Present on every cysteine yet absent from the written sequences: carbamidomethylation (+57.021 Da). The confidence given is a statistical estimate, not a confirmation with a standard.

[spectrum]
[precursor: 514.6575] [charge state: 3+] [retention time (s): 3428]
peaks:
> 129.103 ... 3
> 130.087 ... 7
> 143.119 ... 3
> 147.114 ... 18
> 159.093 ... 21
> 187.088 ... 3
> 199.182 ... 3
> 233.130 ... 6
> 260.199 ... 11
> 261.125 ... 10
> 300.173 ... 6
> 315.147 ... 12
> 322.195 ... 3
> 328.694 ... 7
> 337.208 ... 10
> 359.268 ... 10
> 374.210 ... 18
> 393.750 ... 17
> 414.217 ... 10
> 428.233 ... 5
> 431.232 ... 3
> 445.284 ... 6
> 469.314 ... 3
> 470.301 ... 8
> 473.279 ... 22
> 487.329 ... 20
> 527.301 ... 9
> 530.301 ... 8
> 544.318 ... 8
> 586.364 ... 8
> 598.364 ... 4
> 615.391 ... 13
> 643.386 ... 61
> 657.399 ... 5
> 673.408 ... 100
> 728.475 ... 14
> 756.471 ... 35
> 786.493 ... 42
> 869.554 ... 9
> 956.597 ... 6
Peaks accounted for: 147.114 = y1 +K, 260.199 = y2 +I, 359.268 = y3 +V, 487.329 = y4 +Q, 673.408 = y5 +W, 337.208 = y5 2+, 786.493 = y6 +L, 393.750 = y6 2+, 956.597 = y8 +GL, 261.125 = b2 +PY, 374.210 = b3 +L, 473.279 = b4 +V, 586.364 = b5 +L, 643.386 = b6 +G, 756.471 = b7 +L, 869.554 = b8 +L, 129.103 = y1-H2O, 130.087 = y1-NH3, 469.314 = y4-H2O, 470.301 = y4-NH3, 328.694 = y5-NH3 2+, 233.130 = a2, 445.284 = a4, 615.391 = a6, 728.475 = a7, 300.173 = int(LW), 315.147 = int(WQ), 414.217 = int(WQV), 428.233 = int(LWQ), 527.301 = int(LWQV), 159.093 = imm(W)
Call: PYLVLGLLWQVIK
Conf.: 0.99
Alternatives: nothing close
Modifications: none
Monoisotopic mass: 1540.9381 Da
Organism: Homo sapiens
Measured neutral mass: 1540.951 Da
Stretches of unproven order: P1-Y2

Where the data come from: This one is from Homo sapiens. Enzyme used for proteolysis: trypsin. Precursors were fragmented using HCD.